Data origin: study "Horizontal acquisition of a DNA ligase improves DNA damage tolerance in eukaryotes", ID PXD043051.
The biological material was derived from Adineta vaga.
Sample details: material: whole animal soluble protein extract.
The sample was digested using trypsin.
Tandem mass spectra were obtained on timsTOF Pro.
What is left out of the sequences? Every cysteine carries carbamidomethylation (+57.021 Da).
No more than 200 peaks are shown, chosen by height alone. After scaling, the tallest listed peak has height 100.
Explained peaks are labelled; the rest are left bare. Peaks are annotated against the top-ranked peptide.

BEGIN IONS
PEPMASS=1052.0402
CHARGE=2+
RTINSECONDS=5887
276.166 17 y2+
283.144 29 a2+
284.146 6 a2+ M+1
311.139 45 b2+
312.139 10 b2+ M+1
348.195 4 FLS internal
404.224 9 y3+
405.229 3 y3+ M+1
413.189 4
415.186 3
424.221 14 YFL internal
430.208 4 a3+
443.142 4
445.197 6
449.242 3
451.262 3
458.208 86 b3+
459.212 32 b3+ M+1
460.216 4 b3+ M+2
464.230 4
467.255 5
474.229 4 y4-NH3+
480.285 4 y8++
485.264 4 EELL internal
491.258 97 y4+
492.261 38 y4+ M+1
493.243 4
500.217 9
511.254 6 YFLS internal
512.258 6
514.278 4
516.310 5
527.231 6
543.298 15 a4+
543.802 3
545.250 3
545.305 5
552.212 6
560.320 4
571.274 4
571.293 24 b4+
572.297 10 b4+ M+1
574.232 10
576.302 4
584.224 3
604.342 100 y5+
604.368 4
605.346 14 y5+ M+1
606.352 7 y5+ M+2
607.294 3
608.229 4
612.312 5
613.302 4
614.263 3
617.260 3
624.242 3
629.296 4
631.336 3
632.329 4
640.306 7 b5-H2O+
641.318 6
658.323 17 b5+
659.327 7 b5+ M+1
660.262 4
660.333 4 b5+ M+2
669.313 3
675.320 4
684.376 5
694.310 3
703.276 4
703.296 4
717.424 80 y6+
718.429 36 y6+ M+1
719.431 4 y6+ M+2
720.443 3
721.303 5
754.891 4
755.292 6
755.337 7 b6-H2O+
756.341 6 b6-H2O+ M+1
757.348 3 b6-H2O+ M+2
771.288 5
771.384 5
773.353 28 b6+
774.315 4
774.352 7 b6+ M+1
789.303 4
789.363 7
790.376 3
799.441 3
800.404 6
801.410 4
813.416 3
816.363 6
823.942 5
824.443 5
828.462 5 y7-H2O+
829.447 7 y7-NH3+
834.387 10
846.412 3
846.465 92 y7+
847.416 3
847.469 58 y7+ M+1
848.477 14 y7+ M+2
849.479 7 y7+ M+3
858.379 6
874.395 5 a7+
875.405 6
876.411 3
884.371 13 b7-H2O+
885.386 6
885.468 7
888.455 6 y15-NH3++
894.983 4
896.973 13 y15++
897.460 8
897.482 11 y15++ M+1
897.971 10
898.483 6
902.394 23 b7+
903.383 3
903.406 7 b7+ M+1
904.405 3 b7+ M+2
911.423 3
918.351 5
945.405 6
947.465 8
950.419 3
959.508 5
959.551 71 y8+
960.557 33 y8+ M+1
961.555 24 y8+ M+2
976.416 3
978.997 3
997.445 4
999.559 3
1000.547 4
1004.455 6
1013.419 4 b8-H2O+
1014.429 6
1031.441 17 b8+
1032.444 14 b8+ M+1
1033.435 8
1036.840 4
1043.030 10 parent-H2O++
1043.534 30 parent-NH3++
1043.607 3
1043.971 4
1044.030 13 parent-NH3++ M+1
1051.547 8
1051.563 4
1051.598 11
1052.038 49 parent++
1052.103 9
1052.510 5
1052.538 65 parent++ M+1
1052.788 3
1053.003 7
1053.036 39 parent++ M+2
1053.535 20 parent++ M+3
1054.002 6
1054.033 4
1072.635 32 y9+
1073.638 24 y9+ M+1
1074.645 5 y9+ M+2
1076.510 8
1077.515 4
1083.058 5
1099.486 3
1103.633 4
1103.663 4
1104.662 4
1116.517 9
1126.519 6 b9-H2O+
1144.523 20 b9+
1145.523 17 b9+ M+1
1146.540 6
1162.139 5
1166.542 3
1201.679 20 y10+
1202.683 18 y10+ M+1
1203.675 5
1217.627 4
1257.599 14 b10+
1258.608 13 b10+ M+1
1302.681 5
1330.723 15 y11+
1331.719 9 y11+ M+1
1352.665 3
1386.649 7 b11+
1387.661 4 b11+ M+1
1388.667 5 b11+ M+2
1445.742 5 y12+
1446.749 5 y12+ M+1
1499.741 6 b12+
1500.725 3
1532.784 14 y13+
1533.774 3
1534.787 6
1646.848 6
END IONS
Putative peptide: FYFLSDEELLEILSQTR
ID confidence: confident, 99%
Close rivals: none
PTMs: none
Chemical formula: C97H147N21O31
Intensity explained: 75%
Bond coverage: 14 of 16
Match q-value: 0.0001
Order not fixed by the main ion series: F1-Y2, T16-R17